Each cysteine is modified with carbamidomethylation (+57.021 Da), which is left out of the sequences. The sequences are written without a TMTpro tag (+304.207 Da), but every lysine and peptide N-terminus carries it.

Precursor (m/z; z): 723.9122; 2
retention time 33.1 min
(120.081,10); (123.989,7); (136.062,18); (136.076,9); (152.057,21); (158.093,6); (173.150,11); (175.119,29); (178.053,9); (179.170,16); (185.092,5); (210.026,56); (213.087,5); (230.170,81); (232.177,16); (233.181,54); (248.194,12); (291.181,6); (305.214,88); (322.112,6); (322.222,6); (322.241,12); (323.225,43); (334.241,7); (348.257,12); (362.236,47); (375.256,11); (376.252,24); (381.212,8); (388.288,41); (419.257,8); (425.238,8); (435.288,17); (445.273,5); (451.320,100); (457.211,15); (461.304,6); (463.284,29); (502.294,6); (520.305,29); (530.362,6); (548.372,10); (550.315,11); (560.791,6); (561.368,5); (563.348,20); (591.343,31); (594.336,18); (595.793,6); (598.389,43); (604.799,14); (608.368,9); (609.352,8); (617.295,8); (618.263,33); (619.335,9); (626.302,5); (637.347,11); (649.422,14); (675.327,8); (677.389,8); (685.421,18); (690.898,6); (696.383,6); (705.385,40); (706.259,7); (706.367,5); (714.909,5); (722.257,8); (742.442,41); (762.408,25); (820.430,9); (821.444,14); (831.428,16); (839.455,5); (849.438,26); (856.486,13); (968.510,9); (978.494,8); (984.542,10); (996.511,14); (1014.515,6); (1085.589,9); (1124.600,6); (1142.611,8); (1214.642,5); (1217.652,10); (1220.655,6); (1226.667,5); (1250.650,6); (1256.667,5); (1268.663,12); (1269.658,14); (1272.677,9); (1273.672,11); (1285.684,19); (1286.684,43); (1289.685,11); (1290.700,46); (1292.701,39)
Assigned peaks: F immonium = 120.081, intact tag = 305.214, a1 = 334.241, b1 = 362.236, a2 = 435.288, b2-H2O = 445.273, y1 = 451.320, b2 = 463.284, b3-H2O = 502.294, b3 = 520.305, a4 = 563.348, b4 = 591.343, y2 = 598.389, a5 = 677.389, y3 = 685.421, b5 = 705.385, precursor-H2O++ = 714.909, y4 = 742.442, b6 = 762.408, a7 = 821.444, b7-H2O = 831.428, y5-NH3 = 839.455, b7 = 849.438, y5 = 856.486, a8 = 968.510, b8-H2O = 978.494, y7 = 984.542, b8 = 996.511, y8 = 1085.589
Top candidate: GTGANGSFK
Certainty: near certain
Modified residues: only the fixed ones | Molecular formula: C51[13C]14H105N13[15N]4O19 | Mass error: -1.7 ppm | Bond coverage: 8 of 8 | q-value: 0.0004 | Protein: H1.10 linker histone (H1f10, A0A991ENW0)

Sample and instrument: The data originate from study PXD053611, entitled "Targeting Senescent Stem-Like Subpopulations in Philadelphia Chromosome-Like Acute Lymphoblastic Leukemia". The biological material was derived from Mus musculus. Cells were lysed, digested, desalted and labelled with TMT16, then pooled. The pool was separated by high-pH HPLC into 40 fractions concatenated to 20. Phosphopeptides were enriched with TiO2 and analysed on a Q Exactive HF. Conditions of this sample: run type: fraction series; material: leukemia cells from xenograft; health: CRLF2-rearranged Ph-like B-cell acute lymphoblastic leukemia; treatment: ruxolitinib in vivo; extract: TiO2 phosphopeptide enrichment; mixed channels: ruxolitinib 0, 3, 7, 28, 56 days in two xenograft models; fraction: 19. Protein digestion was performed with trypsin. Spectra were acquired by HCD fragmentation; the instrument was Q Exactive HF.